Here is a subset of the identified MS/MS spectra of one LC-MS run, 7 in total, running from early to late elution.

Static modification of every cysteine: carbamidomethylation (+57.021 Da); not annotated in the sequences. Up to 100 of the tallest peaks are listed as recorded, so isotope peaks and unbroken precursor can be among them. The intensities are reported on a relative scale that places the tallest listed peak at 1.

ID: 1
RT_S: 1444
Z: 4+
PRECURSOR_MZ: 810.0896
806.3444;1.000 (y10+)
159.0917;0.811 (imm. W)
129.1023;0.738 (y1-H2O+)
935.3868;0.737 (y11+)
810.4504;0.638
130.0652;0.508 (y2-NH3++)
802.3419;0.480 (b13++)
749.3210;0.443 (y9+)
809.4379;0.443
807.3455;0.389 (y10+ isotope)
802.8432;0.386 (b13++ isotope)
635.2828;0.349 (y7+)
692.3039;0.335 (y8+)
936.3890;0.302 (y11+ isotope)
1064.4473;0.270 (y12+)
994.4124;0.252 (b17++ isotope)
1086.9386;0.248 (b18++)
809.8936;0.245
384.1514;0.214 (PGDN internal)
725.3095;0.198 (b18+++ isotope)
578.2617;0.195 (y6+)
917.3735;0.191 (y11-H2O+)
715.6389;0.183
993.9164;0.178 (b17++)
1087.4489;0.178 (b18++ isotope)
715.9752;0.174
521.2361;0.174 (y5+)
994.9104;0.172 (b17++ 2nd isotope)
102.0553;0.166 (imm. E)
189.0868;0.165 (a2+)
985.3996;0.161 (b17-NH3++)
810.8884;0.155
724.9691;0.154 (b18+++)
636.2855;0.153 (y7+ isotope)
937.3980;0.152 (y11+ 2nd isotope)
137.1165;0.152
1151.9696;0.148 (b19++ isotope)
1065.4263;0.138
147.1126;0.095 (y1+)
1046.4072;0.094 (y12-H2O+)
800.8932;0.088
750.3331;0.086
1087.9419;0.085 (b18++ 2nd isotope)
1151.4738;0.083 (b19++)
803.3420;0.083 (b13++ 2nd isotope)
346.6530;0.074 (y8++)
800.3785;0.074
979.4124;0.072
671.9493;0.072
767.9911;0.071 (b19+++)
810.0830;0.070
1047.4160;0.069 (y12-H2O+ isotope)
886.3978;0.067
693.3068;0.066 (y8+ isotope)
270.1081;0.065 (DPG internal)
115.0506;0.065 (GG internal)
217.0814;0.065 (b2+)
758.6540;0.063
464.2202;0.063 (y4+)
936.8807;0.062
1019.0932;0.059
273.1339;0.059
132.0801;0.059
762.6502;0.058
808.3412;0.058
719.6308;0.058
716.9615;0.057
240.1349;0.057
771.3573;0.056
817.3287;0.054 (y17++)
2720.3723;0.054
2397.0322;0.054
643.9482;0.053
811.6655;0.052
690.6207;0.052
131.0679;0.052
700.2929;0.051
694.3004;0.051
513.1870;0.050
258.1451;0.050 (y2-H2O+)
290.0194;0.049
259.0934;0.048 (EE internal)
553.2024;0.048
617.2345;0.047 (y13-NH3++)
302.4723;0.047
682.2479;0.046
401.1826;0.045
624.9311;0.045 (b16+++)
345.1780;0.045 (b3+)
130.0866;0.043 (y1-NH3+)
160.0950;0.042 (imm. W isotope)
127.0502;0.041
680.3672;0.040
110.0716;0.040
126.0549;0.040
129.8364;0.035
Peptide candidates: {"SEKEEDDNEKRQDPGDNWEEGGGGGGGMEK picked at isotope +1": 0.90}

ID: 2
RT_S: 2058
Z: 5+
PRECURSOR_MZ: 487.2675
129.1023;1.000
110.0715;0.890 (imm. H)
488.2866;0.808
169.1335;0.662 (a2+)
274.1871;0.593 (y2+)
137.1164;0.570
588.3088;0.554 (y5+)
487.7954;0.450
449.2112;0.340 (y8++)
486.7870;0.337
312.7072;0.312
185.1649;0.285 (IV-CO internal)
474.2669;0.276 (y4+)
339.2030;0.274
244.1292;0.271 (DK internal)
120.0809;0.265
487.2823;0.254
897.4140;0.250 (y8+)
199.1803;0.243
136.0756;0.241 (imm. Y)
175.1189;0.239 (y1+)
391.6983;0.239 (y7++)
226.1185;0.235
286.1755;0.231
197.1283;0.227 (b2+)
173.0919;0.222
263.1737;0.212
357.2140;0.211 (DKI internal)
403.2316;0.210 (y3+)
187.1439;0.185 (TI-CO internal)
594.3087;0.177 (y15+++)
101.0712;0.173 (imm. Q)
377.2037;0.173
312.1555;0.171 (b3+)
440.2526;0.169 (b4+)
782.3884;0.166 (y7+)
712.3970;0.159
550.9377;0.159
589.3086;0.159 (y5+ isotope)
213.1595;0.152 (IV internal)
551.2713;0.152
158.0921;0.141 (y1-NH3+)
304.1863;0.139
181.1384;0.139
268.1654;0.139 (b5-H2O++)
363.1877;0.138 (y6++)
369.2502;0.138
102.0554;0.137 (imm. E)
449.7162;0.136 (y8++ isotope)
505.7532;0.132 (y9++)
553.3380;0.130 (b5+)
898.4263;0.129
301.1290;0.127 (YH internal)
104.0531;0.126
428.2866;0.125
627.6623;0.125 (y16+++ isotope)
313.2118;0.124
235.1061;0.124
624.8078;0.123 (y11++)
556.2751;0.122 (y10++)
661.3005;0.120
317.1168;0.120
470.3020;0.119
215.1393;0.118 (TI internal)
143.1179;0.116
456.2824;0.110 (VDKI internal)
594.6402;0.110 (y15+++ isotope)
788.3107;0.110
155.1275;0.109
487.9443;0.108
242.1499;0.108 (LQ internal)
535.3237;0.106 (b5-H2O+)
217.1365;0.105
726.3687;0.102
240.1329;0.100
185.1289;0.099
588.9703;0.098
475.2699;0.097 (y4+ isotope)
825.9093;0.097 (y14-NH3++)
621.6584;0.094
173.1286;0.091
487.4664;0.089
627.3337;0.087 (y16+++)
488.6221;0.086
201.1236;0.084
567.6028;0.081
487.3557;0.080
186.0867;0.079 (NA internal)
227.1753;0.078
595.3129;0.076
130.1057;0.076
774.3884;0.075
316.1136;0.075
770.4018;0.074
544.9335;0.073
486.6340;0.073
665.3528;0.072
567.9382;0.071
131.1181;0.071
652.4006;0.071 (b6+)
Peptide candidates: {"PVDKIVLQKYHTIN(+0.98)GHNAEVR": 0.99}

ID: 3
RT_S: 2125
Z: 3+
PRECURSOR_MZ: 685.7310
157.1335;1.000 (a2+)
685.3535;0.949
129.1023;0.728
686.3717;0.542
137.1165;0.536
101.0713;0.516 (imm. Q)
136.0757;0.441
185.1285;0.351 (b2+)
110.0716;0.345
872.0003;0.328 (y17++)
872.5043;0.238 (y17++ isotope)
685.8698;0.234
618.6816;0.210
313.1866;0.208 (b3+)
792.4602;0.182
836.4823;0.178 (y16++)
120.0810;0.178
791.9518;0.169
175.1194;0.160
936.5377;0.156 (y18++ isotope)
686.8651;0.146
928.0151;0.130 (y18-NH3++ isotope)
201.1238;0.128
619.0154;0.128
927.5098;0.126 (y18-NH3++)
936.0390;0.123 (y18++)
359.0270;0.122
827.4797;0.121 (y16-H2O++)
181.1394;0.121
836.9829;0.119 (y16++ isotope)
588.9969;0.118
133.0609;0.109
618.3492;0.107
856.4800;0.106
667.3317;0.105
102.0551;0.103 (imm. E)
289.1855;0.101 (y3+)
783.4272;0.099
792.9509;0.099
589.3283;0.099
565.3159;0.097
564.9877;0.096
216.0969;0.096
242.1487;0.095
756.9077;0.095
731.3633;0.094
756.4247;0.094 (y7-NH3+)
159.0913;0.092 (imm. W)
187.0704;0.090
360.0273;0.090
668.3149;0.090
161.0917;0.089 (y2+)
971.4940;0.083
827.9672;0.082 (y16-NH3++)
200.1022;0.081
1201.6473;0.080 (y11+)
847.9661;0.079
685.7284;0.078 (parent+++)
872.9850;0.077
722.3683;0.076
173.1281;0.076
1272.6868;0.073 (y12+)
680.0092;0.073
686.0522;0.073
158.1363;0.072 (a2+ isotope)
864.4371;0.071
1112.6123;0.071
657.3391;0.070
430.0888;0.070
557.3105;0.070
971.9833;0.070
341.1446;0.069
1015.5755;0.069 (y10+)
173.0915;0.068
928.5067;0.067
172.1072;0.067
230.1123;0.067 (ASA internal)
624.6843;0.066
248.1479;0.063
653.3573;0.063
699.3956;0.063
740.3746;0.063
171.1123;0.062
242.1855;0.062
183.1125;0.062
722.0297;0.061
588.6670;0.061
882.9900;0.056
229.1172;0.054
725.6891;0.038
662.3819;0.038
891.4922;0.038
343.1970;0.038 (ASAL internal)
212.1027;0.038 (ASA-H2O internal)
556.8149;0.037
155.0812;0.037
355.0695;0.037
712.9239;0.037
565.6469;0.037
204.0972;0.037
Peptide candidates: {"ALQASALKAWGGKKENLKAA": 0.90}

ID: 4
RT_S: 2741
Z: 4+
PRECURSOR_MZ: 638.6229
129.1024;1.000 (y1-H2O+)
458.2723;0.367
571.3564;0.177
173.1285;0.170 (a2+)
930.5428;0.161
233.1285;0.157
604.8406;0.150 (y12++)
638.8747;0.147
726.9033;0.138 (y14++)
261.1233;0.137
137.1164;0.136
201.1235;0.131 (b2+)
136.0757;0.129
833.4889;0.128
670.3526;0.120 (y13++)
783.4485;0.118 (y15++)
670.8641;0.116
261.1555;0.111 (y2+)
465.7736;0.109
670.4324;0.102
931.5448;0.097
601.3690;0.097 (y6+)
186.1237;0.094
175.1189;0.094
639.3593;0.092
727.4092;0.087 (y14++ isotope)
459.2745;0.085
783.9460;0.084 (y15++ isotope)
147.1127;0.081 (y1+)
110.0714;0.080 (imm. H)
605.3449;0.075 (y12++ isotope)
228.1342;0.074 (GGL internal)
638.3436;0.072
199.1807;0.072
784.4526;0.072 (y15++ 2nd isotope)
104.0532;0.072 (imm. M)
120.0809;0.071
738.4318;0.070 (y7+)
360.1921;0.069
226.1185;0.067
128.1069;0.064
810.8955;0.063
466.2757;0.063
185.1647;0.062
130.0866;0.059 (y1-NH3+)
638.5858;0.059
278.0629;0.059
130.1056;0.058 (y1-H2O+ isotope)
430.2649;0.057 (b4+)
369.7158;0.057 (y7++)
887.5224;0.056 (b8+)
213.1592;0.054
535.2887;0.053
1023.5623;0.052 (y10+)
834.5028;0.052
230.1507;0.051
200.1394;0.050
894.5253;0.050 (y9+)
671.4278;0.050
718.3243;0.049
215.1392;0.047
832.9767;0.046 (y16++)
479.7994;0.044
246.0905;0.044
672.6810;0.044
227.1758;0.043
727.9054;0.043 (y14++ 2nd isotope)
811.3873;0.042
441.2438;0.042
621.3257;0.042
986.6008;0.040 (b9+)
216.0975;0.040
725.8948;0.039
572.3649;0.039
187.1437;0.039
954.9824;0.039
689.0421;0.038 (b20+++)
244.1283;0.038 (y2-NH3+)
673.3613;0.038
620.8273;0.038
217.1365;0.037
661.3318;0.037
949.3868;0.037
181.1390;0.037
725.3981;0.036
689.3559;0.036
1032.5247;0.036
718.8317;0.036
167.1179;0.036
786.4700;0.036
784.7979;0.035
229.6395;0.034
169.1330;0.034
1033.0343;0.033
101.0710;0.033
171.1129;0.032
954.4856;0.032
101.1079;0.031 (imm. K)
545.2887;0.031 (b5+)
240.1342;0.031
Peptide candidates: {"VTKTDKTLVLLMGKEGVHGGLINK": 0.99}

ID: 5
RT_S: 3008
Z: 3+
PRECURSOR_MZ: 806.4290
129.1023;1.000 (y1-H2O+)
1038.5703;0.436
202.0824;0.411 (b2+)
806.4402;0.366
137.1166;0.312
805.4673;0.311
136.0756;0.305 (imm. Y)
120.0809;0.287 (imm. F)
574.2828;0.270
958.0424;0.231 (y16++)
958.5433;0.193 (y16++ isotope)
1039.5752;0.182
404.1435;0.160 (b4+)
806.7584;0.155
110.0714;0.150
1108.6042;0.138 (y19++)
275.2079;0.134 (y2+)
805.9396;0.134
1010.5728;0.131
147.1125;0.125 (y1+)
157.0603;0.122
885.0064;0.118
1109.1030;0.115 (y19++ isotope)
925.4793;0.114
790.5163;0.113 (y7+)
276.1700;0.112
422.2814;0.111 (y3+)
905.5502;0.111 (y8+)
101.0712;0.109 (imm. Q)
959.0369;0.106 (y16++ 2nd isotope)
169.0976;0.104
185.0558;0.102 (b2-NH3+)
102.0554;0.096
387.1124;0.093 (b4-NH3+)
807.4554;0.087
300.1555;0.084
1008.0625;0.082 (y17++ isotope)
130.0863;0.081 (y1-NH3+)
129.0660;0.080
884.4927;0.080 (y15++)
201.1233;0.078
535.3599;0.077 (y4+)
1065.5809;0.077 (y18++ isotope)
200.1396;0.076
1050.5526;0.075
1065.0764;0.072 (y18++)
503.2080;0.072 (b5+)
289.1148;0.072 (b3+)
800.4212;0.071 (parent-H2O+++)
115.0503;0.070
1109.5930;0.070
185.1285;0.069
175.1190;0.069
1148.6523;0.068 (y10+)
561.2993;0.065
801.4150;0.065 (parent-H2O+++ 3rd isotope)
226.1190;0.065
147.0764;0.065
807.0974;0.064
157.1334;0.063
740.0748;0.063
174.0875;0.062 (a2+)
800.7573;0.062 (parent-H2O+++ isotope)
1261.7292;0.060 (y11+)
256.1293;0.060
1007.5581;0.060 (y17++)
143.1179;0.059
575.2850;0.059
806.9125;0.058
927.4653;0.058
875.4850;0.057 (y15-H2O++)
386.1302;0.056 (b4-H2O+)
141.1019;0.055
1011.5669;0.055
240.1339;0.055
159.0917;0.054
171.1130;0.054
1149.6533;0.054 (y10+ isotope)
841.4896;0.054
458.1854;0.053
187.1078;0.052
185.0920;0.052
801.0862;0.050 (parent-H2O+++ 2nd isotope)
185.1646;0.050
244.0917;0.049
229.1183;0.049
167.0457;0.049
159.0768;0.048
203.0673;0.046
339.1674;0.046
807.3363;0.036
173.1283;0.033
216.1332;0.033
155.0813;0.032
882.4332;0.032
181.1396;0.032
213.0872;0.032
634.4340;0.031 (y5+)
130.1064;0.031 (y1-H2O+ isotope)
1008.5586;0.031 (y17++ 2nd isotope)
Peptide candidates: {"SNSDVFSKYQLDKDGVVLFKK": 0.99}

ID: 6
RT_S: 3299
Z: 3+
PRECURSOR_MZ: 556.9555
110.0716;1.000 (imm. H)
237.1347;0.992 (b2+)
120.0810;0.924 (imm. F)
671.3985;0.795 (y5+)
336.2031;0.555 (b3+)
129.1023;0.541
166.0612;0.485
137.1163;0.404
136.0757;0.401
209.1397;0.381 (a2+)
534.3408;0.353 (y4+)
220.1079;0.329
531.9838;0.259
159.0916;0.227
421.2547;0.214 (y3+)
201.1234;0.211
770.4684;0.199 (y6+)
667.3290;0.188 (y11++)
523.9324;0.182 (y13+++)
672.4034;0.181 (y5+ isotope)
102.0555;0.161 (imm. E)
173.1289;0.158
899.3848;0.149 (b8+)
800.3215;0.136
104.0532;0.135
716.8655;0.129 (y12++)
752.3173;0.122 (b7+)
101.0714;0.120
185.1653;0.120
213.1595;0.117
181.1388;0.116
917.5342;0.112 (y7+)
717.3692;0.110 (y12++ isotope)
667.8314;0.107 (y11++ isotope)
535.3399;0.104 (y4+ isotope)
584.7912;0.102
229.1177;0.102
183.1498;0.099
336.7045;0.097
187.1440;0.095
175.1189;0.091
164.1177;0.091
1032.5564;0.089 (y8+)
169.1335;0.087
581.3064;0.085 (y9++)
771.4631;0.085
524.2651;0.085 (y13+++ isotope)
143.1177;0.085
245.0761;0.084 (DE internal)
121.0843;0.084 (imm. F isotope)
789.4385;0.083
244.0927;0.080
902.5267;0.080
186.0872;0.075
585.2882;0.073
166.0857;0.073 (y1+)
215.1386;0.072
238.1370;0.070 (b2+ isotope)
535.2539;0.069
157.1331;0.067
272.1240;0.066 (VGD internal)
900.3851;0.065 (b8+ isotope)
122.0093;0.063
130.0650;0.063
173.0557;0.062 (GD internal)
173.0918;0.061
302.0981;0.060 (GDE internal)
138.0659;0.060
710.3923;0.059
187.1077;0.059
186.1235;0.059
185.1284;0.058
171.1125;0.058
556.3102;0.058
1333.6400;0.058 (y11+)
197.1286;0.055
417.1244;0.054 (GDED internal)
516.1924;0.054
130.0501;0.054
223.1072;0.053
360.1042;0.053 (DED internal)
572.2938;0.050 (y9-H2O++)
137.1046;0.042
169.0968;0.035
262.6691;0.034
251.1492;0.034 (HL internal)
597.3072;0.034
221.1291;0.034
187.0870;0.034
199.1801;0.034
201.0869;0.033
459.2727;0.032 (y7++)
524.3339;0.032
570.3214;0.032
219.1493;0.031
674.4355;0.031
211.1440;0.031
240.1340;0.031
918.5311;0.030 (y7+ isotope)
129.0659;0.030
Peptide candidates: {"VHVGDEDFVHLRVF": 0.99}

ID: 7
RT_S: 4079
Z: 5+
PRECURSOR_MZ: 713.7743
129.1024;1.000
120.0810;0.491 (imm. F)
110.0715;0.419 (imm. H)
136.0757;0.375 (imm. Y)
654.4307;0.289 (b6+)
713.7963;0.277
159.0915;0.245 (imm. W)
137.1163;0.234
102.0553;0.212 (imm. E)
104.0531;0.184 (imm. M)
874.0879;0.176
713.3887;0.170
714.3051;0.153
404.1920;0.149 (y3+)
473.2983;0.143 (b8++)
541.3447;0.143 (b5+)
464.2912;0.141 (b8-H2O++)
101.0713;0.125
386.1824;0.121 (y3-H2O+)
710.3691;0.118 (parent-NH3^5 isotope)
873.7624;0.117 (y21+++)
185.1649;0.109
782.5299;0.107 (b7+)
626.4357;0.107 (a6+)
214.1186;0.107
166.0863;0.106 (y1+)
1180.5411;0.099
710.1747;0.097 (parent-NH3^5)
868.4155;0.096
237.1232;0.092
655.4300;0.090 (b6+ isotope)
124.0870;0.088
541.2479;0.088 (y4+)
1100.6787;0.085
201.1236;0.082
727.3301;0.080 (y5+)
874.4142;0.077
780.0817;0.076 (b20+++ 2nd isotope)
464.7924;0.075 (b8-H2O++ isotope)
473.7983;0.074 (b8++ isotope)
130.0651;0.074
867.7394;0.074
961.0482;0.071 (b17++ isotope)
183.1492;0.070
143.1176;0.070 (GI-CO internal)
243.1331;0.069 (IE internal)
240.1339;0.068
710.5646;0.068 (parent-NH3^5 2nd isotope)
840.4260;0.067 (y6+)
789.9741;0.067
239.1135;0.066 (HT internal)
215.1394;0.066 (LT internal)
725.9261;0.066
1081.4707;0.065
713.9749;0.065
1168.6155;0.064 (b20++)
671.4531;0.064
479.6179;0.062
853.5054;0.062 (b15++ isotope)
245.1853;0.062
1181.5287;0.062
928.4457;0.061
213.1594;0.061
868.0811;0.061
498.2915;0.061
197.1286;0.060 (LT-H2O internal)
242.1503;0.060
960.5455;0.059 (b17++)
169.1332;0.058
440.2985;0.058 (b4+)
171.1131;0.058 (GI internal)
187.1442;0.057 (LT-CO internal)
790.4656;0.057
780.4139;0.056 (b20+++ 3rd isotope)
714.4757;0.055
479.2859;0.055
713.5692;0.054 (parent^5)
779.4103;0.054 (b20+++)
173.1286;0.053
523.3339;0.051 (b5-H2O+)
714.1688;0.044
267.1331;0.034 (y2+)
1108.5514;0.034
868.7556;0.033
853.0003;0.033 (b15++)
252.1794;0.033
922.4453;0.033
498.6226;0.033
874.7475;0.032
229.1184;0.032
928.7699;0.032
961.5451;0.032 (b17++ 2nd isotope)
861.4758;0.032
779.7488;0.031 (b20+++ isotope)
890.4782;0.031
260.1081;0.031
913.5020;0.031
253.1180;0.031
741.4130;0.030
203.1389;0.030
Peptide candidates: {"RGILTLKYPIEHGIITNWDDMEKIWHHTF picked at isotope +1": 0.90}

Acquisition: The sample under study is from Homo sapiens. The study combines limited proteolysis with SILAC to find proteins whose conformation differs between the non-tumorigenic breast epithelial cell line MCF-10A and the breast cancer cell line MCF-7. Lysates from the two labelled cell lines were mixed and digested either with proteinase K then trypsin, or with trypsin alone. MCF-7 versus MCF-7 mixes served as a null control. Experimental condition: strain: MCF-7; material: cell lysate; method: SILAC, Q Exactive; silac pair: MCF-7 vs MCF-7 control. Ion dissociation was performed by HCD.